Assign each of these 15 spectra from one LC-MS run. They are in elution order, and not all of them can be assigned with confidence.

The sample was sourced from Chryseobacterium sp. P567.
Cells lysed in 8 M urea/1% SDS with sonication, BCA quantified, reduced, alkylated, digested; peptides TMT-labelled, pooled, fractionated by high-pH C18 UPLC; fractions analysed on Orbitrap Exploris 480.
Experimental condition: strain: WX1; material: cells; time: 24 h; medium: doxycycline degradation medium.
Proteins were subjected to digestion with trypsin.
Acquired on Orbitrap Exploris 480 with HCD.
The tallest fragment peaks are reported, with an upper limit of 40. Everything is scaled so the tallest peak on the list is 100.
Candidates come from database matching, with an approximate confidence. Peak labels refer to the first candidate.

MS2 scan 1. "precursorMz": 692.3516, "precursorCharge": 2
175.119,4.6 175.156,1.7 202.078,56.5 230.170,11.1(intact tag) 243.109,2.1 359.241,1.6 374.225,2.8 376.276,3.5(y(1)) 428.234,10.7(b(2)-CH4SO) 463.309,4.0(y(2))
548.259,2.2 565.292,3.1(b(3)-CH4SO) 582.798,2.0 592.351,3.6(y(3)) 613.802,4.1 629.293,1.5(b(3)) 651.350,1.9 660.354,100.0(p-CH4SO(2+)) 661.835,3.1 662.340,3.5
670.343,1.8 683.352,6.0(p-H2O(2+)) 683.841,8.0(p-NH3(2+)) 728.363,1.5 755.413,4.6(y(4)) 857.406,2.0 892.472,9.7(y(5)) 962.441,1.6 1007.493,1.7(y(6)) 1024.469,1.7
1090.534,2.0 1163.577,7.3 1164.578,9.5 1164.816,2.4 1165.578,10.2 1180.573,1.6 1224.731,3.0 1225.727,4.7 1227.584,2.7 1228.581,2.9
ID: [TMT6plex]-M[Oxidation]DHYESK[TMT6plex]
How sure: high

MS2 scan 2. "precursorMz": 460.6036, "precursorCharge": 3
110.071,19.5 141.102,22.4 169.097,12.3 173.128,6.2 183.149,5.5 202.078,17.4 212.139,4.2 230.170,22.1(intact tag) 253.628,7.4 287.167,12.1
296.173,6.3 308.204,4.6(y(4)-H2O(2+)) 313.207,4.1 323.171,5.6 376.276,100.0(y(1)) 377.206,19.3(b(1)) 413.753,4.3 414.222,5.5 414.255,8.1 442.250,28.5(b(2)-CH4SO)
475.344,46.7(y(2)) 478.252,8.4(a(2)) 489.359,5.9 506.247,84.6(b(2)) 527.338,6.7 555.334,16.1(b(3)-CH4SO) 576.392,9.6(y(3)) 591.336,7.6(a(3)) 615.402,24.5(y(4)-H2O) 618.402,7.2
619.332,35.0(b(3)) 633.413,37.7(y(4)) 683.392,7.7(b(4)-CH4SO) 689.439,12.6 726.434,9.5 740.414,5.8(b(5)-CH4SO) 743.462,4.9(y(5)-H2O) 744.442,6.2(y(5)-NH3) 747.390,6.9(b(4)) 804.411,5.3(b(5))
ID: [TMT6plex]-M[Oxidation]ELQGTVK[TMT6plex]
How sure: very high

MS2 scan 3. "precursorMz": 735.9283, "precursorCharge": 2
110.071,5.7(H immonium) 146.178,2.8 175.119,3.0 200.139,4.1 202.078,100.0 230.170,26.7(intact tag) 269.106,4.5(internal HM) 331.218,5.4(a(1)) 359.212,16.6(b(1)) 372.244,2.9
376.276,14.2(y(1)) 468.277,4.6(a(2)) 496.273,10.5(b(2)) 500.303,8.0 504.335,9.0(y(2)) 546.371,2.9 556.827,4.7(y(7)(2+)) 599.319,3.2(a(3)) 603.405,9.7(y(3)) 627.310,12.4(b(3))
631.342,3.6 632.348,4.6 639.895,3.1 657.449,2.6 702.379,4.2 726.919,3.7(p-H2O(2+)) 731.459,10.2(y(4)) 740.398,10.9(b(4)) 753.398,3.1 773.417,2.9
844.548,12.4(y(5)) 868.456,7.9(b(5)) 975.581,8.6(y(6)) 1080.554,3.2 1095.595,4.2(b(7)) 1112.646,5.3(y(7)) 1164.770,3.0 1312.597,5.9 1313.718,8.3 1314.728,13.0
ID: [TMT6plex]-EHMIQVQK[TMT6plex]
How sure: very high

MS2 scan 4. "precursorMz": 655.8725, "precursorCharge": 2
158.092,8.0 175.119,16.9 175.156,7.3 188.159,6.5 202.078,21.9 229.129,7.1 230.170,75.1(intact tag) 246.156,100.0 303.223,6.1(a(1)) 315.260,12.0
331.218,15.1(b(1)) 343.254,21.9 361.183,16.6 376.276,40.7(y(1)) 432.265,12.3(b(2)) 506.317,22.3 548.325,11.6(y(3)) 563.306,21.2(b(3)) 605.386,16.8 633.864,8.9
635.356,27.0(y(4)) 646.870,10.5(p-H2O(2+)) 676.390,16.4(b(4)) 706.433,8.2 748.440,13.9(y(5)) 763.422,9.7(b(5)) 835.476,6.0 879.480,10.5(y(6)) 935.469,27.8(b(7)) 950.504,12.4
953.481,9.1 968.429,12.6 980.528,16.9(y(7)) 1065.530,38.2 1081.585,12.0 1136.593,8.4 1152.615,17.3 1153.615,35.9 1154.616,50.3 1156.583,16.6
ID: [TMT6plex]-TTMLSGDK[TMT6plex]
How sure: very high

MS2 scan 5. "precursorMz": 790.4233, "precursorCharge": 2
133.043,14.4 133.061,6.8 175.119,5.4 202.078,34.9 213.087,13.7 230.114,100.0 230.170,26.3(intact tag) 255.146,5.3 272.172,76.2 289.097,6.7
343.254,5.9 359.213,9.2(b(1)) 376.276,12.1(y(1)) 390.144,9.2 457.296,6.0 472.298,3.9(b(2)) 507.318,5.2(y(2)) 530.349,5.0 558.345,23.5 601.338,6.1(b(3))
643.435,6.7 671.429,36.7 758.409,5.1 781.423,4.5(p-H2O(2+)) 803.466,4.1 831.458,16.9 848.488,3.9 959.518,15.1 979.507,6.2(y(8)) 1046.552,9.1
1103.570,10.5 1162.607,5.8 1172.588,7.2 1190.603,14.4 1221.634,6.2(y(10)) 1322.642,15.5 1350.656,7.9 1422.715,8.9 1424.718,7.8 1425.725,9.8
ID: [TMT6plex]-ELEGGAASEMK[TMT6plex]
How sure: high

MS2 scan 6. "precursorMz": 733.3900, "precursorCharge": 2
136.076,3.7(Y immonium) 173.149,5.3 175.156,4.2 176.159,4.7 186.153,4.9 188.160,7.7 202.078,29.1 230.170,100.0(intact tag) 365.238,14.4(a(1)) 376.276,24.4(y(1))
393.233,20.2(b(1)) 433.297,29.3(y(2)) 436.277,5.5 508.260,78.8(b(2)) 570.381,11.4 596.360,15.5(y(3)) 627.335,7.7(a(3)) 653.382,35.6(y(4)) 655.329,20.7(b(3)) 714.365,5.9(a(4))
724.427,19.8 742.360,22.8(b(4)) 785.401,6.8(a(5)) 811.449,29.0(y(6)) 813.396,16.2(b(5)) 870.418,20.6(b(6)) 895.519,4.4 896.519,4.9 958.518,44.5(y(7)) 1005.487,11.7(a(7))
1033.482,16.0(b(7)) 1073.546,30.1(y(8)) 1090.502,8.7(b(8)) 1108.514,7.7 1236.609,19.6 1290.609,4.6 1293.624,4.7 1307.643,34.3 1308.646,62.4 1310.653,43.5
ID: [TMT6plex]-YDFSAGYGK[TMT6plex]
How sure: very high

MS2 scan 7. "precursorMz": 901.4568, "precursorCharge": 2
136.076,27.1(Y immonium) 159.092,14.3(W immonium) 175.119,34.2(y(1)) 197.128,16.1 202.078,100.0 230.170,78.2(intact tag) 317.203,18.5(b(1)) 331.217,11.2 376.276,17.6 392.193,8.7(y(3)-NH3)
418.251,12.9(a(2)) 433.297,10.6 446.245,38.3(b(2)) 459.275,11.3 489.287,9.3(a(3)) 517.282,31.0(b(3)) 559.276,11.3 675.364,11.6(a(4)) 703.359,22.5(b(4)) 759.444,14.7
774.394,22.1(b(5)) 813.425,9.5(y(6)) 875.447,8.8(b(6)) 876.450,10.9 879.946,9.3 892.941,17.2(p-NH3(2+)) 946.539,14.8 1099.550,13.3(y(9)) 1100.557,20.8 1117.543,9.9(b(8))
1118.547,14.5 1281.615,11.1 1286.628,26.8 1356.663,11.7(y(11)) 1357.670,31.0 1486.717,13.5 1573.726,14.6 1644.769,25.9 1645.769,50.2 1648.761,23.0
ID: [TMT6plex]-SEAWATNQYIYAR
How sure: very high

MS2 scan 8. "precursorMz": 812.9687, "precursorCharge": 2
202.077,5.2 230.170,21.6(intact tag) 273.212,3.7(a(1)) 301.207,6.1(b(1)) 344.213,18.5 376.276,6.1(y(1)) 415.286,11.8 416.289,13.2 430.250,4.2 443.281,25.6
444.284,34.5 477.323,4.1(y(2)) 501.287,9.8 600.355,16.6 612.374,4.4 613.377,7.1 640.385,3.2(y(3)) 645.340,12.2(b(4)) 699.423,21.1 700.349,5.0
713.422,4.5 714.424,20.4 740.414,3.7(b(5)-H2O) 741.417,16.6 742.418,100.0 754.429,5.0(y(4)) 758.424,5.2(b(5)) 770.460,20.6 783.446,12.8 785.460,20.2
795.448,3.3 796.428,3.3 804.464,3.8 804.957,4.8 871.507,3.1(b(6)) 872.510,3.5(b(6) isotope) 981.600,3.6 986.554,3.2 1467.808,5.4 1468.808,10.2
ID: [TMT6plex]-ATQDLINYTK[TMT6plex]
How sure: high

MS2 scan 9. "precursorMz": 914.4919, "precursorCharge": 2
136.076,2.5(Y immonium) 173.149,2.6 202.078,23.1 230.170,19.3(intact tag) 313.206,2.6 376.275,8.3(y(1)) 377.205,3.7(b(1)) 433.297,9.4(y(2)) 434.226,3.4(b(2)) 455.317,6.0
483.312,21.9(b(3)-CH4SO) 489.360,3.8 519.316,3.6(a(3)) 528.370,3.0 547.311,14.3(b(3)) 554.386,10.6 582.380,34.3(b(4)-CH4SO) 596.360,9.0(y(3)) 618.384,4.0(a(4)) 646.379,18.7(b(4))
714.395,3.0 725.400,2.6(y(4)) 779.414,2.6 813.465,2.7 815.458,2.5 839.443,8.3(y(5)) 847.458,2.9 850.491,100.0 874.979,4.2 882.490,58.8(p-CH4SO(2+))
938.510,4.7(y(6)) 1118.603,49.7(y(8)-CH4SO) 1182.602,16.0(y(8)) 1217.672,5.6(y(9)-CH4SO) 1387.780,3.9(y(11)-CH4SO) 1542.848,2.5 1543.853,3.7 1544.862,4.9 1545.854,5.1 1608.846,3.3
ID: [TMT6plex]-M[Oxidation]GLVPM[Oxidation]VNEYGK[TMT6plex]
How sure: very high

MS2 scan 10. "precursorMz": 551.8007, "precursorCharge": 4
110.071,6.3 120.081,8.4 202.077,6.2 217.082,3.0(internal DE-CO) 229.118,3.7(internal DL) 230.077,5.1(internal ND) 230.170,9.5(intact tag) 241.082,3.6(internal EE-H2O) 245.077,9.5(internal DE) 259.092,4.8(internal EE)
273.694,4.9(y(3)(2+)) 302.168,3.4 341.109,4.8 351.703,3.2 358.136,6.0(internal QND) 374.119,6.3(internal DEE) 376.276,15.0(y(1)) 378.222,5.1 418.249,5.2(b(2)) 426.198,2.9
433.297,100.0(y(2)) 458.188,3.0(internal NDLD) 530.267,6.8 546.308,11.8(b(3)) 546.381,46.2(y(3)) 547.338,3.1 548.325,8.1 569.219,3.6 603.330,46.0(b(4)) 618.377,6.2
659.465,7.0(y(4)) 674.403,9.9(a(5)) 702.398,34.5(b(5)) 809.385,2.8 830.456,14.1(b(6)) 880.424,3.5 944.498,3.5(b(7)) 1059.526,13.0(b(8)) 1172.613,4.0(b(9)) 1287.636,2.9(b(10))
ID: [TMT6plex]-TSQGVQNDLDEEIIGK[TMT6plex]
How sure: very high

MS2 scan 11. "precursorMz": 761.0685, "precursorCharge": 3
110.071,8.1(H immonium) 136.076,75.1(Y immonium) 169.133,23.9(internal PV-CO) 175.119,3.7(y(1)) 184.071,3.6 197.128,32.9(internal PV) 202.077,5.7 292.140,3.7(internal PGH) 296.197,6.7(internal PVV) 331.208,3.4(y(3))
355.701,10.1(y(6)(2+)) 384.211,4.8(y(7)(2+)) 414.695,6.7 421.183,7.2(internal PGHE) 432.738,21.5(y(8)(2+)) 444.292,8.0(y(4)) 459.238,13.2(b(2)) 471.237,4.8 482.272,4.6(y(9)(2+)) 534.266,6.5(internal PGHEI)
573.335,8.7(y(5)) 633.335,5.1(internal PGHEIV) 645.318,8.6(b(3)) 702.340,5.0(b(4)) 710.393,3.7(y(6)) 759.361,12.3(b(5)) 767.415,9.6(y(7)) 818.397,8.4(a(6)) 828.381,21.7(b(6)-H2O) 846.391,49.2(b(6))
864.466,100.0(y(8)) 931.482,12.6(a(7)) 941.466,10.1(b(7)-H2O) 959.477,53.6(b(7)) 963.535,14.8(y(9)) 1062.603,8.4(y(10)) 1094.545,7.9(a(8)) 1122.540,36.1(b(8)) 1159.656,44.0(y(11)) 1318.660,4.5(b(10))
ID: [TMT6plex]-NDWGGSLYPVVPGHEIVGR
How sure: very high

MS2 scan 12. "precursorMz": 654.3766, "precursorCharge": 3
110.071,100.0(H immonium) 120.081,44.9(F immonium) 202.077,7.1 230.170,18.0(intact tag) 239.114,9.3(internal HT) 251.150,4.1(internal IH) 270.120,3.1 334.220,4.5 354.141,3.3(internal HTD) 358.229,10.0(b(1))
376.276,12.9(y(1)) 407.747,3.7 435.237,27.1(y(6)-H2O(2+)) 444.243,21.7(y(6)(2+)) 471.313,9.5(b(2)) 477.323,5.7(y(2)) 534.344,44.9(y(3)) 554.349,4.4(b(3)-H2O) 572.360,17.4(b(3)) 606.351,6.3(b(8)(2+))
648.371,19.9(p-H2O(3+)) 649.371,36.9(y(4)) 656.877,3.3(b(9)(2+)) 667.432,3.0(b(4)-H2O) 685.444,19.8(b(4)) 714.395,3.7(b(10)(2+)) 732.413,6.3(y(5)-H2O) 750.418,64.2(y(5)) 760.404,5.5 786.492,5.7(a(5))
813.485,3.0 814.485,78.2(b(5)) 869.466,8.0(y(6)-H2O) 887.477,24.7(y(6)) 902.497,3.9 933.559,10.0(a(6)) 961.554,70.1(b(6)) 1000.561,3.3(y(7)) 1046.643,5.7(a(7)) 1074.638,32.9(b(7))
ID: [TMT6plex]-QLTLEFIHTDGTK[TMT6plex]
How sure: very high

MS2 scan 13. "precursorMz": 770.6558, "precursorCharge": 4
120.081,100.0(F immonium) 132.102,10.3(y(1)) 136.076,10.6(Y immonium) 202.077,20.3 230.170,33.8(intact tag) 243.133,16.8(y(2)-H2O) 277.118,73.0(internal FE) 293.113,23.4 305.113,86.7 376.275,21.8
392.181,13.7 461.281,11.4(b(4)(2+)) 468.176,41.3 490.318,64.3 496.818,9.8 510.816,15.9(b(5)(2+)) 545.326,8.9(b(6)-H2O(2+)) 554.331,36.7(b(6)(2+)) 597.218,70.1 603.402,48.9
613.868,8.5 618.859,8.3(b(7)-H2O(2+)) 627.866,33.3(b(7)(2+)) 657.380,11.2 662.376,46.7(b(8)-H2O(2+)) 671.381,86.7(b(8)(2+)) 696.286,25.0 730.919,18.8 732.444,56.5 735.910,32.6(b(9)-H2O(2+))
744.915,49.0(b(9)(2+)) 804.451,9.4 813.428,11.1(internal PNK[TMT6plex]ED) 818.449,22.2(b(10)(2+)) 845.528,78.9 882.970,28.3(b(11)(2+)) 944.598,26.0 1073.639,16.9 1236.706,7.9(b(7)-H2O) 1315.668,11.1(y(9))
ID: [TMT6plex]-K[TMT6plex]YGNVSFSFFEPNK[TMT6plex]EDNQEL
How sure: low
Lower-ranked matches: [TMT6plex]-K[TMT6plex]YGNVSFSFFEPNK[TMT6plex]EDNQEI - low
The I/L forms fit the peaks equally well.

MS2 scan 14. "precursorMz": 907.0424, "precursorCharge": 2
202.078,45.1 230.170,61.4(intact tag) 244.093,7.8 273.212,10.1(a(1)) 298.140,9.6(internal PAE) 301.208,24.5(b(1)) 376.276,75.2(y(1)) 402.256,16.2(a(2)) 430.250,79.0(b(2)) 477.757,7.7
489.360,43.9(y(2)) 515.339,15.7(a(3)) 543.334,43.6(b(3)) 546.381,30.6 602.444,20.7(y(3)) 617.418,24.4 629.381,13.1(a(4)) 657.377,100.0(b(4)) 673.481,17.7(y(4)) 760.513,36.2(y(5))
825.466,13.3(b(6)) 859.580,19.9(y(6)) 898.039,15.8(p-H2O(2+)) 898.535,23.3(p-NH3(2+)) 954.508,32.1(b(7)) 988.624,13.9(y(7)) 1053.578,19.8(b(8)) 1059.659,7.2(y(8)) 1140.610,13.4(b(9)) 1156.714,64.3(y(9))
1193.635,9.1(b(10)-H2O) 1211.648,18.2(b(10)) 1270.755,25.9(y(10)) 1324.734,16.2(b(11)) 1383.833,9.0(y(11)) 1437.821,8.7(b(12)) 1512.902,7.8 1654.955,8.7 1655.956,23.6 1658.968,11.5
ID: [TMT6plex]-AEINPAEVSAILK[TMT6plex]
How sure: very high

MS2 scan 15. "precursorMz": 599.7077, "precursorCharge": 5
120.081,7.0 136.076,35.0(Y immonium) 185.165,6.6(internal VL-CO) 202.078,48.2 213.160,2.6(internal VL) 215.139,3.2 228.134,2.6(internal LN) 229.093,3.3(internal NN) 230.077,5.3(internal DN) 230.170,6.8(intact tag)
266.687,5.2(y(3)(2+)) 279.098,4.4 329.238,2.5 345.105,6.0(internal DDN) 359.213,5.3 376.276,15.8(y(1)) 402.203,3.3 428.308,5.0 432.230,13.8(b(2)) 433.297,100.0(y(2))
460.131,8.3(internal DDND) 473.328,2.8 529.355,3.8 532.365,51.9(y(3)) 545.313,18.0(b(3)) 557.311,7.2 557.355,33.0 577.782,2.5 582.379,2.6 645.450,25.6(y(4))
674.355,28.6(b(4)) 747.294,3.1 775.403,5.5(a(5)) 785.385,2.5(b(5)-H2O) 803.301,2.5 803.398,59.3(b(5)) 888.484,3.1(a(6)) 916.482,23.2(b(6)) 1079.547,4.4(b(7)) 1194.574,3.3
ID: [TMT6plex]-SDLEEIYNGSLNNLDDNDVLVGK[TMT6plex]
How sure: high